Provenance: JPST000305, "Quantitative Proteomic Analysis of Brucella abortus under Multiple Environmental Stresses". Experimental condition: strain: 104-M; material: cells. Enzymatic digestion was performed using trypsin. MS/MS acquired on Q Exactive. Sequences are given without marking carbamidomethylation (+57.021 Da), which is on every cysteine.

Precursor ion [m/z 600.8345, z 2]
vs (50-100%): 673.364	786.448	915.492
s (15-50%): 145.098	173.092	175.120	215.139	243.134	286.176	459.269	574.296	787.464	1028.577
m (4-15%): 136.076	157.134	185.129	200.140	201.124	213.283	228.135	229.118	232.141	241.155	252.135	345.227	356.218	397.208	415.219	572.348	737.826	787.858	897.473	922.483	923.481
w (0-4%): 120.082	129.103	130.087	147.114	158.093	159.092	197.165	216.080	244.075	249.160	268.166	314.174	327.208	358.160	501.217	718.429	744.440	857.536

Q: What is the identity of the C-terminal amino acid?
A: The residue is arginine (R).

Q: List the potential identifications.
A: TAIELVDNIGR
How sure: 0.99
Alternatives: none close

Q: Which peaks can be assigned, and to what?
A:
145.098 a2
157.134 AI-CO internal
158.093 y1-NH3
173.092 b2
175.120 y1
185.129 AI internal
200.140 NI-CO internal
215.139 IE-CO internal
228.135 NI internal
232.141 y2
243.134 IE internal
268.166 b3-H2O
286.176 b3
314.174 AIE internal
345.227 y3
356.218 IEL internal
397.208 b4-H2O
415.219 b4
459.269 y4
574.296 y5
673.364 y6
786.448 y7
897.473 y8-H2O
915.492 y8
1028.577 y9

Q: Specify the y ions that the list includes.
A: y1, y2, y3, y4, y5, y6, y7, y8 and y9.

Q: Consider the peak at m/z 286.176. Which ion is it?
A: Assignment for m/z 286.176: b3, i.e. the first 3 residues (TAI), charge 1+.

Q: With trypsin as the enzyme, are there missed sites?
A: Missed sites: 0.

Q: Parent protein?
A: DUF2333 domain-containing protein (BruAb1_1563, Q57BU5), residues 191 to 201.